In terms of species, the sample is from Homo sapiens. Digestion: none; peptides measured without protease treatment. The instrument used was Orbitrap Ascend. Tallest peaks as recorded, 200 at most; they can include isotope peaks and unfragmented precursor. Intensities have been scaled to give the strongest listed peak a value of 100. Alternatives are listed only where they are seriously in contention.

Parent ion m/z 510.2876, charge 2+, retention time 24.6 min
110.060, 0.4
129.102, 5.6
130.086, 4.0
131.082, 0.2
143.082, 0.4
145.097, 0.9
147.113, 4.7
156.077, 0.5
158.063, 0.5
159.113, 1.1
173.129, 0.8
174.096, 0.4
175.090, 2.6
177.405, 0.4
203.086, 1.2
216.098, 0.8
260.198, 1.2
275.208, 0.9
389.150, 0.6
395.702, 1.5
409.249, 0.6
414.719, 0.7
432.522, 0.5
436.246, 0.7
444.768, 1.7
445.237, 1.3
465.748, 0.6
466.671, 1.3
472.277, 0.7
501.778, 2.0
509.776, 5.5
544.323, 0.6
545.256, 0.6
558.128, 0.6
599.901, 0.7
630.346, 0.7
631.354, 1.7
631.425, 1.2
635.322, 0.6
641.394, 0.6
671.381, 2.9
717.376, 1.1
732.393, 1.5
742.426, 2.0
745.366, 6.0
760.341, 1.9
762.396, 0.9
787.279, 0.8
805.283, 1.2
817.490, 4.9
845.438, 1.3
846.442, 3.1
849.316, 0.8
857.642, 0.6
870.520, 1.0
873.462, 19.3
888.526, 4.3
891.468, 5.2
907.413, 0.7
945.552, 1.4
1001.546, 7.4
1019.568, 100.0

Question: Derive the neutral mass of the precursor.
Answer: 1018.561 Da, the result of (m/z minus 1.00728) times 2.

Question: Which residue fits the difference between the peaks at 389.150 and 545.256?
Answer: The gap comes to 156.106. The residue that fits is arginine (R), residue mass 156.101.

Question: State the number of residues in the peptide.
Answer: Its length is 9 residues.

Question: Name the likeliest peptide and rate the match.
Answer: MAADRSLKK
Assignment confidence: high, 99%

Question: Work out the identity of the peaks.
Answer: 1019.568: prec; 873.462: b8; 745.366: b7; 129.102: y1-H2O; 817.490: y7; 147.113: y1; 888.526: y8; 130.086: y1-NH3; 175.090: a2; 501.778: prec-NH3 2+; 444.768: y8 2+; 631.425: y5; 203.086: b2; 717.376: a7; 870.520: y8-H2O; 275.208: y2; 389.150: b4; 545.256: b5; 409.249: y7 2+

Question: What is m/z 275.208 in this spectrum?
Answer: At m/z 275.208 the ion is y2, which denotes the last 2 residues (KK), charge 1+.

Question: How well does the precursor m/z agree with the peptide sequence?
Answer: A theoretical m/z of 510.2870 puts the error at +1.3 ppm.

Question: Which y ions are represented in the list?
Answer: y1, y2, y5, y7 and y8.

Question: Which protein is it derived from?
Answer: Testis-specific Y-encoded-like protein 1 (TSPYL1, Q9H0U9), residues 115 to 123.